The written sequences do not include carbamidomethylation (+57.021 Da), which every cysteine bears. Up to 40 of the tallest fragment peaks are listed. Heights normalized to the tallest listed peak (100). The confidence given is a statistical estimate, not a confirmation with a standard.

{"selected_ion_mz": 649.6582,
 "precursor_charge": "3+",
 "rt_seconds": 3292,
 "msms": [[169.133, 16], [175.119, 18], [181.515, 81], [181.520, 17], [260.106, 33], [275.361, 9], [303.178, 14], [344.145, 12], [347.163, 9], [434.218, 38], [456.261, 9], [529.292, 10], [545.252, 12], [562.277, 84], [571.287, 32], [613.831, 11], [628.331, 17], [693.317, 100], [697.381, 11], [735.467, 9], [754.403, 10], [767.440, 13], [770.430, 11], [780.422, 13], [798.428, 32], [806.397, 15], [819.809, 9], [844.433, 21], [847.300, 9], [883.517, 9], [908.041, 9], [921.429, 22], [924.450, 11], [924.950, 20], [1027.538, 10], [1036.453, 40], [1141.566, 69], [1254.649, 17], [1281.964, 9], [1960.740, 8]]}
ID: VCIRPATIDDLMQMQR (confidence 0.99)
Elemental formula: C80H139N25O25S3 | Intensity explained: 73% | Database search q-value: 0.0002 | Source protein: Uncharacterized protein (CHLRE_08g364450v5, A8J3X9) | Protein positions: 2-17 | Neutral mass: 1945.953 Da | Stretches of unproven order: I3-R4, P5-A6
Interpreted peaks: y1 at 175.119, b2 at 260.106, y2 at 303.178, internal-IDD at 344.145, y5(2+) at 347.163, y3 at 434.218, b8(2+) at 456.261, b4 at 529.292, y4-NH3 at 545.252, y4 at 562.277, b10(2+) at 571.287, y5 at 693.317, b6 at 697.381, a7 at 770.430, b7-H2O at 780.422, b7 at 798.428, y6 at 806.397, y14(2+) at 844.433, y7 at 921.429, y15(2+) at 924.450, y15(2+) iso1 at 924.950, y8 at 1036.453, b10 at 1141.566, b11 at 1254.649

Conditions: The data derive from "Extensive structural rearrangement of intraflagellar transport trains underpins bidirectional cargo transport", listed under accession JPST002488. Origin (species): Chlamydomonas reinhardtii. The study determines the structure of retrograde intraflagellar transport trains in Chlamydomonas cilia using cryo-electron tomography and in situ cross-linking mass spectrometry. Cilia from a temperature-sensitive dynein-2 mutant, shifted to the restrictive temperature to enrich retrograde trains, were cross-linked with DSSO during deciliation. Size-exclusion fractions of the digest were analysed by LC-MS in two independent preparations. The sample: strain: CC-4422 (dhc1b-3, mt+); genotype: dhc1b-3 temperature-sensitive dynein-2 heavy chain mutant; material: cilia; treatment: 34 °C for 10 hours, in situ DSSO cross-linking; medium: Tris-acetate-phosphate (TAP); extract: DSSO cross-linked peptides, size exclusion chromatography fraction; fraction: SEC C4. The digesting enzyme was trypsin. Acquired on Orbitrap Eclipse.